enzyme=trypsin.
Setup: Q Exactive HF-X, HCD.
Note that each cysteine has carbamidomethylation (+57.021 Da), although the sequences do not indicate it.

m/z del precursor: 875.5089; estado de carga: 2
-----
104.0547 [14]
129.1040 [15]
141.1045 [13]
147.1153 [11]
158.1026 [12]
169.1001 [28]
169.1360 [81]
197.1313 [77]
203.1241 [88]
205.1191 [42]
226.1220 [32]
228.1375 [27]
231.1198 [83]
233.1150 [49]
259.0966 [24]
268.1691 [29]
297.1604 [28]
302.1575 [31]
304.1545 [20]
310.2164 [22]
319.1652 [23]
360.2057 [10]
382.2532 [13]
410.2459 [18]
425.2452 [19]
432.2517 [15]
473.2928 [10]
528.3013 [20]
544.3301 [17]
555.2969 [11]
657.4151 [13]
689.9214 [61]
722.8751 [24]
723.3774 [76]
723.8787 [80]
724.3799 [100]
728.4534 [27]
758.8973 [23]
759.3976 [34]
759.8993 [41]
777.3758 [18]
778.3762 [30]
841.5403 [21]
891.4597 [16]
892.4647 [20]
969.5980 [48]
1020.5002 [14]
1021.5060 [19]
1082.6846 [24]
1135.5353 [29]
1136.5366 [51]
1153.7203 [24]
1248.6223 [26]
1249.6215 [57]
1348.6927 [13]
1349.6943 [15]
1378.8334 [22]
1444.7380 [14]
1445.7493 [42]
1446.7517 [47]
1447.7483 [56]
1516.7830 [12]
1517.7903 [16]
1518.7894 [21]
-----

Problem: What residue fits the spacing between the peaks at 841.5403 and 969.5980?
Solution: With a residue mass of 128.0586, glutamine (Q) matches the gap of 128.0577.

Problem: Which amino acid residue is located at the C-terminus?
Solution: R (arginine).

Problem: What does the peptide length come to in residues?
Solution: It has 16 residues.

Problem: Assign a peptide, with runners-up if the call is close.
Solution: EELPQAIQLALAINAR, probability 0.99

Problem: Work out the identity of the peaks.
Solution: 259.10 is b2+ | 360.21 is y3+ | 473.29 is y4+ | 544.33 is y5+ | 657.42 is y6+ | 689.92 is y13++ | 728.45 is y7+ | 841.54 is y8+ | 892.46 is b8-NH3+ | 969.60 is y9+ | 1082.68 is y10+ | 1153.72 is y11+ | 1378.83 is y13+

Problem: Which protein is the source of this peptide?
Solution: NADPH:quinone reductase (CNY62_03590, A0A1D2KBN5, Brochothrix thermosphacta), residues 247 to 262.

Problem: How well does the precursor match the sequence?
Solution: Theory gives m/z 875.4965; the error is then +14.1 ppm.